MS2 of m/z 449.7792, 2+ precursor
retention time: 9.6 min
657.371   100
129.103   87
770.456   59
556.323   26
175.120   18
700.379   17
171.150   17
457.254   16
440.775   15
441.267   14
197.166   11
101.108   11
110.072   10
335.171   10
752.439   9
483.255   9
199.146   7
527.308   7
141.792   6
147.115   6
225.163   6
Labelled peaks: {"175.120": "y1 +R", "457.254": "y4 +NPA", "556.323": "y5 +V", "657.371": "y6 +T", "770.456": "y7 +L", "752.439": "y7-H2O", "225.163": "b2-NH3", "101.108": "a1", "440.775": "precursor-H2O^2", "441.267": "precursor-NH3^2"}
Best hit: KLTVNPAR
Confidence: almost certain
Mods: none
Monoisotopic mass: 897.5396 Da
Precursor mass error: +4.7 ppm
Intensity explained: 60%
Cleavages seen: 5 of 7
Residues whose order the peaks leave open: N5-A7

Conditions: Organism(s): Desulfofundulus sp. TPOSR. Sample details: strain: TPOSR (DSM 110707); genome: GCF_011393055.1; material: cells; treatment: lactate (20 mM) as electron donor; time: mid-exponential phase. The sample was digested using trypsin. Run on Orbitrap Exploris 480, fragmented with HCD.